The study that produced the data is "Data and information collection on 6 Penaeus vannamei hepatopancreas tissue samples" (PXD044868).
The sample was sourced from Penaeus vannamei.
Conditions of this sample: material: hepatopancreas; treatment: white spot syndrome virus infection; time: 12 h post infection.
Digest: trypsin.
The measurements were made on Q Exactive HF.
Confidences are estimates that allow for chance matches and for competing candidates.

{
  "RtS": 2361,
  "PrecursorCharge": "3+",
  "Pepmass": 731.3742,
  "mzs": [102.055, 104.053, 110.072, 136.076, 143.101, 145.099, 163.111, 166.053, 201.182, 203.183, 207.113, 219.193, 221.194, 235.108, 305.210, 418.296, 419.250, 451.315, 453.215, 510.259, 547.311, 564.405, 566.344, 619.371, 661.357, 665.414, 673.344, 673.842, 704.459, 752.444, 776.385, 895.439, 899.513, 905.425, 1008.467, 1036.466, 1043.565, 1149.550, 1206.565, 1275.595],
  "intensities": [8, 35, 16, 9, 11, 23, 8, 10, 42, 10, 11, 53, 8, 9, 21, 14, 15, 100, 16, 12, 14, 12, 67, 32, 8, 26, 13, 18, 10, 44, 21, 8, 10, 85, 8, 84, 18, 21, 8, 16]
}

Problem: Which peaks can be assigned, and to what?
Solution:
  451.32 y1
  566.34 y2
  665.41 y3
  752.44 y4
  899.51 y5
  1043.57 y7
  419.25 b1
  547.31 b2
  661.36 b3
  776.39 b4
  905.43 b5
  1036.47 b6
  1149.55 b7
  1206.57 b8
  1275.60 b9-H2O
  1008.47 a6
  207.11 internal SF-CO
  235.11 internal SF
  102.06 imm E
  104.05 imm M
  305.21 intact tag

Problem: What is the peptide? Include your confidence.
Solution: (itraq8)-NQNDEMIGSFSVDK(itraq8) [99%]

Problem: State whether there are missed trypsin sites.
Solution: No site was missed.